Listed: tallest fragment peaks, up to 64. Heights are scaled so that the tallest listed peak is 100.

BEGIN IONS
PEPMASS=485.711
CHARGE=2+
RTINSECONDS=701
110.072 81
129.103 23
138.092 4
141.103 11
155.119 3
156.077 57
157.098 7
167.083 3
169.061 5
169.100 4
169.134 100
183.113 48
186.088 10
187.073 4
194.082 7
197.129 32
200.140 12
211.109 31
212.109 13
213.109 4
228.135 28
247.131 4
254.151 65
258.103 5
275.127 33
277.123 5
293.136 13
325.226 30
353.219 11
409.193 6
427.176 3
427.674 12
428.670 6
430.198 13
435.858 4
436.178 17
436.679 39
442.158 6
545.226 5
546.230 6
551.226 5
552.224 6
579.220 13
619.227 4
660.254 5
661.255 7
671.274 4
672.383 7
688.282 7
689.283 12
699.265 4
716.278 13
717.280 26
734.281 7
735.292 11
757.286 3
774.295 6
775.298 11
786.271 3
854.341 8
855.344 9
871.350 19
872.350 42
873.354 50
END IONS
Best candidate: VPNDDHHH
Certainty: near certain, 99%
PTMs: none
Molecular formula: C40H55N15O14
Calculated mass: 969.4053 Da
Matched intensity: 40%
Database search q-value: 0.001
Protein match: Cytochrome c oxidase subunit 4, mitochondrial (COX4, P04037)
Assignments: {"110.072": "imm(H)", "156.077": "y1", "169.134": "a2", "197.129": "b2", "275.127": "y2-H2O", "293.136": "y2", "427.176": "y7-H2O(2+)", "430.198": "y3", "436.178": "y7(2+)", "442.158": "internal-PNDD", "545.226": "y4", "579.220": "internal-PNDDH", "660.254": "y5", "661.255": "b6-NH3", "716.278": "internal-PNDDHH", "774.295": "y6", "871.350": "y7"}

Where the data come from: The sample comes from Saccharomyces cerevisiae. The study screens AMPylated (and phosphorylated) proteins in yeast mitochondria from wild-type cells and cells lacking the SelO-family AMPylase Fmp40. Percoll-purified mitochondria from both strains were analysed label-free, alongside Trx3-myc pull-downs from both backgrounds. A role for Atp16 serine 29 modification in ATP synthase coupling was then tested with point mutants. Peptides were generated by digestion with trypsin. Fragmentation | HCD.